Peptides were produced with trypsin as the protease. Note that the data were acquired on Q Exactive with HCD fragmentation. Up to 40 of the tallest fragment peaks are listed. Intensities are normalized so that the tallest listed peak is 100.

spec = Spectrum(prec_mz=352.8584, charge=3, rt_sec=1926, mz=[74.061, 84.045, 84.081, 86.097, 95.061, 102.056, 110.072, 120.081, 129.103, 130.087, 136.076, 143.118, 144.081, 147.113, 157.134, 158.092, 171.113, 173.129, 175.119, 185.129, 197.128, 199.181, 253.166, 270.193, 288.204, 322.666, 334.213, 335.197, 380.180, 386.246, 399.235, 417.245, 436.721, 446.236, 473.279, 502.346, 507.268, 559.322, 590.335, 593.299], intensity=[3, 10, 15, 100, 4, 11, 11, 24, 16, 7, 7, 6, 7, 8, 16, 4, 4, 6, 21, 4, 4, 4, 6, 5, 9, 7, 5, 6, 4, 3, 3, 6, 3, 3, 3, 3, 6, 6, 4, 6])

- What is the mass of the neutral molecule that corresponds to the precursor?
  Neutral mass = 3 × (m/z − 1.00728) = 1055.553 Da.

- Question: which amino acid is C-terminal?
  Arginine, R.

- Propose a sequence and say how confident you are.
  AIIDHFGQR
Chance of being right: 99%

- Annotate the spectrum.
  {"y1": 175.119, "y4": 507.268, "y5++": 322.666, "y6++": 380.180, "y7++": 436.721, "b2": 185.129, "y1-NH3": 158.092, "a2": 157.134, "imm Q-NH3": 84.045, "imm L/I": 86.097, "imm H": 110.072, "imm F": 120.081}

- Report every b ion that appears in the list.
  b2.

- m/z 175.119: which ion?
  m/z 175.119 is labelled y1, which refers to the last residue (R), charge 1+.